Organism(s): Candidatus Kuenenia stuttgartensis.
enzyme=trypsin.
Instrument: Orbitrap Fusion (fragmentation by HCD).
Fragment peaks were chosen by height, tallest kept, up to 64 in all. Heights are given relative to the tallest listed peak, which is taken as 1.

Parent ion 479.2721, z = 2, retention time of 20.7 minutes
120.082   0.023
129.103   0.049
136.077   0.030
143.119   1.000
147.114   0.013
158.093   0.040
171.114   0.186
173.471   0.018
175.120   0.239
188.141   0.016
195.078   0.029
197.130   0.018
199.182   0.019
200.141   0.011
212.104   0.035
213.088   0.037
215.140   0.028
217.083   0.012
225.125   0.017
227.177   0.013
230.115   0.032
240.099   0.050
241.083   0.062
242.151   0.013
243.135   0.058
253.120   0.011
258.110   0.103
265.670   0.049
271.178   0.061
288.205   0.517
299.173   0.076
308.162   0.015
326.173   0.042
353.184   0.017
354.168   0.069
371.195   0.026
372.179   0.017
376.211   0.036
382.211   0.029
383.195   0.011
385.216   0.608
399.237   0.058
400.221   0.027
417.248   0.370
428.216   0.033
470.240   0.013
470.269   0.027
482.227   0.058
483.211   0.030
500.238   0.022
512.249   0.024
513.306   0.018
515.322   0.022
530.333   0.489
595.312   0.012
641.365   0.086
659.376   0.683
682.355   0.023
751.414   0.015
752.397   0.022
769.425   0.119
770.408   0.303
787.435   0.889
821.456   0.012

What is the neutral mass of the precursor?
Computed: 956.530 Da. Method: (m/z − 1.00728) × 2.

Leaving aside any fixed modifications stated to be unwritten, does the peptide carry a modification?
None to report.

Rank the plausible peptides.
GIQEIEIR - 0.99

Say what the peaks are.
143.119 is a2 | 787.435 is y6 | 659.376 is y5 | 385.216 is y6-H2O 2+ | 288.205 is y2 | 530.333 is y4 | 417.248 is y3 | 770.408 is y6-NH3 | 175.120 is y1 | 171.114 is b2 | 769.425 is y6-H2O | 258.110 is QE internal | 641.365 is y5-H2O | 299.173 is b3 | 354.168 is EIE-H2O internal | 271.178 is a3 | 243.135 is EI internal | 399.237 is y3-H2O | 240.099 is QE-H2O internal | 265.670 is y4 2+ | 158.093 is y1-NH3 | 428.216 is b4 | 230.115 is QE-CO internal | 215.140 is EI-CO internal | 470.269 is prec-H2O 2+ | 400.221 is y3-NH3 | 371.195 is IQE internal | 500.238 is QEIE internal | 513.306 is y4-NH3 | 372.179 is EIE internal | 225.125 is EI-H2O internal | 353.184 is IQE-H2O internal | 242.151 is IQ internal

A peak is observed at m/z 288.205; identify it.
m/z 288.205 is y2: the last 2 residues (IR), charge 1+.

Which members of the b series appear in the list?
b2, b3 and b4.